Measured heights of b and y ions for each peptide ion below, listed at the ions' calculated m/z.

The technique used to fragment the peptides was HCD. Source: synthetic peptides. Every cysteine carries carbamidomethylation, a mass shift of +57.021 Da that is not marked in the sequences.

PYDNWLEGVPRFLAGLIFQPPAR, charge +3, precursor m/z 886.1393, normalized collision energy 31
175.12	24	y1
261.12	23	b2
376.15	24	b3
440.26	22	y4
490.19	19	b4
664.33	8	b11²⁺
676.27	10	b5
715.39	21	y6
791.96	46	y14²⁺
828.47	16	y7
858.43	10	b15²⁺
870.01	52	y16²⁺
934.53	73	y17²⁺
991.07	100	y18²⁺
998.58	18	y9
1069.62	11	y10
1084.11	32	y19²⁺
1141.13	34	y20²⁺
1198.65	58	y21²⁺
1241.65	9	b22²⁺
1280.18	33	y22²⁺

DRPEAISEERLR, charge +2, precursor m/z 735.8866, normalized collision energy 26
175.12	4	y1
272.14	10	b2
288.20	2	y2
444.30	3	y3
498.23	4	b4
573.35	6	y4
592.29	1	b10²⁺
600.32	8	y10²⁺
648.83	5	b11²⁺
678.37	100	y11²⁺
789.42	1	y6
898.43	6	b8
973.54	4	y8
1027.47	4	b9
1199.64	9	y10
1296.65	1	b11

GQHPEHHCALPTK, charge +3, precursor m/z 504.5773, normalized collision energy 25
147.11	9	y1
186.09	13	b2
248.16	2	y2
323.15	25	b3
343.65	2	b6²⁺
345.21	11	y3
412.18	8	b7²⁺
413.72	30	y7²⁺
458.30	1	y4
482.25	13	y8²⁺
492.20	6	b8²⁺
527.72	6	b9²⁺
529.33	5	y5
546.77	2	y9²⁺
549.24	5	b5
584.26	20	b10²⁺
595.29	100	y10²⁺
632.79	2	b11²⁺
663.82	57	y11²⁺
683.31	11	b12²⁺
686.30	14	b6
689.37	12	y6
823.36	1	b7
826.42	3	y7
1092.53	1	y9

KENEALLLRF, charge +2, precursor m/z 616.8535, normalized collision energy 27
166.09	11	y1
258.14	18	b2
322.19	24	y2
372.19	10	b3
435.27	25	y3
501.23	18	b4
534.31	64	b9²⁺
548.36	47	y4
552.81	3	y9²⁺
572.27	14	b5
661.44	49	y5
685.35	15	b6
732.48	61	y6
798.44	11	b7
861.52	24	y7
911.52	10	b8
975.56	100	y8
1104.60	97	y9

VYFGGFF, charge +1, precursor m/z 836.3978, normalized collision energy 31
166.09	17	y1
263.14	100	b2
313.15	47	y2
370.18	6	y3
410.21	7	b3
427.20	11	y4
467.23	8	b4
524.25	15	b5
574.27	17	y5
671.32	6	b6
737.33	3	y6

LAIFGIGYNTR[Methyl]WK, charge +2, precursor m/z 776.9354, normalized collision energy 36
185.13	50	b2
298.21	20	b3
441.24	4	y6²⁺
469.75	9	y7²⁺
502.30	8	b5
503.31	3	y3
554.80	11	y9²⁺
604.36	8	y4
628.33	19	y10²⁺
718.40	21	y5
881.46	19	y6
938.48	100	y7
1051.57	24	y8
1108.59	80	y9
1255.66	53	y10
1368.74	4	y11

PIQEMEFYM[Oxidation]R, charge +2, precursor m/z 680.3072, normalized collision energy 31
175.12	16	y1
211.14	78	b2
322.15	7	y2
339.20	58	b3
446.69	1	y6²⁺
468.25	33	b4
485.22	22	y3
575.24	6	y8²⁺
599.29	6	b5
631.78	1	y9²⁺
632.29	38	y4
728.33	6	b6
761.33	39	y5
875.40	4	b7
892.37	48	y6
1021.41	67	y7
1149.47	100	y8
1262.55	19	y9

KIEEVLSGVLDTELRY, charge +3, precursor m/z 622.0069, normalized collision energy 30
182.08	77	y1
242.19	9	b2
338.18	8	y2
341.18	6	y5²⁺
356.72	6	b6²⁺
371.23	3	b3
400.23	2	b7²⁺
428.74	6	b8²⁺
451.27	25	y3
455.24	6	y7²⁺
478.28	7	b9²⁺
500.27	10	b4
580.31	28	y4
599.34	26	b5
642.86	3	b12²⁺
681.36	49	y5
712.42	23	b6
796.38	100	y6
799.46	12	b7
841.97	21	b15²⁺
856.48	71	b8
868.46	3	y15²⁺
909.47	57	y7
955.55	68	b9
1065.56	3	y9
1068.63	4	b10
1152.59	4	y10